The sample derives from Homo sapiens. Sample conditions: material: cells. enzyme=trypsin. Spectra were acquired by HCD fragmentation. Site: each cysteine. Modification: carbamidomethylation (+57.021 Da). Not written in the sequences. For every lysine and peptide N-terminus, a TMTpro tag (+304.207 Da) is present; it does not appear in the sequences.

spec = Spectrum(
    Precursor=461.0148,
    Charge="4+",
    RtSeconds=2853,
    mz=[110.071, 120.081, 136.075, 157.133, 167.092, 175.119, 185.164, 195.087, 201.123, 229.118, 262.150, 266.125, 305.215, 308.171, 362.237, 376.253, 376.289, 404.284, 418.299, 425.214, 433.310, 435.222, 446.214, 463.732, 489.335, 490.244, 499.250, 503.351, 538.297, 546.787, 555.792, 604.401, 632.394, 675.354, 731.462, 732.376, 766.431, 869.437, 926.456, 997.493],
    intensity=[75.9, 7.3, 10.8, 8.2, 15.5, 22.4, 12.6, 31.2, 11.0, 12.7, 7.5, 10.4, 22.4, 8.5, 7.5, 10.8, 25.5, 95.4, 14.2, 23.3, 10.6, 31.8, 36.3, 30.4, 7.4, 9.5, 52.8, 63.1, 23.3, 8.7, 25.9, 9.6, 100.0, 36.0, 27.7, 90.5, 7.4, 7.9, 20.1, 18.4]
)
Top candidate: VVEVLAGHGHLYSR [99%]
Molecular formula: C77[13C]7H134N22[15N]2O22
Monoisotopic mass: 1840.0280 Da
Precursor mass error: +1.1 ppm
Bond coverage: 13 of 13
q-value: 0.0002
From protein: Fatty acid synthase (FASN, P49327)
Location: 1242-1255
Order not shown by the fragments: none
Explained peaks:
110.071,Imm-H
136.075,Imm-Y
167.092,internal GH-CO
175.119,y1
195.087,internal GH
201.123,internal VE-CO
229.118,internal VE
262.150,y2
266.125,internal AGH
305.215,intact tag
308.171,internal GHL
376.289,a1
404.284,b1
425.214,y3
435.222,y7++
463.732,y8++
490.244,y9-H2O++
499.250,y9++
503.351,b2
538.297,y4
546.787,y10-H2O++
555.792,y10++
604.401,a3
632.394,b3
675.354,y5
731.462,b4
732.376,y6
869.437,y7
926.456,y8
997.493,y9